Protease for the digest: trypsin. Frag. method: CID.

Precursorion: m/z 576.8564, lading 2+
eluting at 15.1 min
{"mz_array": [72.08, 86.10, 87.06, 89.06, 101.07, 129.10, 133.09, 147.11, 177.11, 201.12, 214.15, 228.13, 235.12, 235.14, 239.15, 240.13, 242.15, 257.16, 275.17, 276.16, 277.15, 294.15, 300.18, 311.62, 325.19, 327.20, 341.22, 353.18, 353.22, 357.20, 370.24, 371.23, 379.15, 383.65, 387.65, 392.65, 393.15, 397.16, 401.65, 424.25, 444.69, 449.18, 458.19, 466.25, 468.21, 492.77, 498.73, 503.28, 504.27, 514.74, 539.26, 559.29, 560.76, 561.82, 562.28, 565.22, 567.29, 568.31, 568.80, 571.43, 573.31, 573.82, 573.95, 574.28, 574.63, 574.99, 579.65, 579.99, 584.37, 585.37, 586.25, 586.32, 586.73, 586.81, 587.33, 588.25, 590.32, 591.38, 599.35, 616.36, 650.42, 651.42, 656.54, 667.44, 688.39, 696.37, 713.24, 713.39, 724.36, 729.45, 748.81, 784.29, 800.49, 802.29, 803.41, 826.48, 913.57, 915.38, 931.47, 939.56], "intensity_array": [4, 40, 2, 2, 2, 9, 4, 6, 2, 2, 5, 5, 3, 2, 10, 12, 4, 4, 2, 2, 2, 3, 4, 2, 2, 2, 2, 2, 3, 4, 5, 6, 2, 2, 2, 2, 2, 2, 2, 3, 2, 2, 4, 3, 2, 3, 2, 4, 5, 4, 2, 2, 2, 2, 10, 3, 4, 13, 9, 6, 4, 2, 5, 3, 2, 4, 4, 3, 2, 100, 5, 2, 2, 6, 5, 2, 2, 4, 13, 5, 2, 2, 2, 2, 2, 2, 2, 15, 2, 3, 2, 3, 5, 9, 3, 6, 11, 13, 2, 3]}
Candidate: (-17.03)-QKLALIEVQK [very strong]
PTMs: cyclisation to pyroglutamate on the N-terminus
Chemical formula: C53H93N13O15
Calculated mass: 1151.6914 Da
Share of listed intensity explained: 25%
Cleavages seen: 7 of 9
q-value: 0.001
Measured neutral mass: 1151.698 Da
Ions assigned: imm. V 72.08; imm. L/I 86.10; imm. Q 101.07; y1-H2O+ 129.10; y1+ 147.11; b2+ 240.13; y2-H2O+ 257.16; y2+ 275.17; y5-NH3++ 300.18; b3+ 353.22; b4+ 424.25; y4+ 503.28; y5-NH3+ 599.35; y5+ 616.36; b6+ 650.42; y6+ 729.45; y7+ 800.49; y8+ 913.57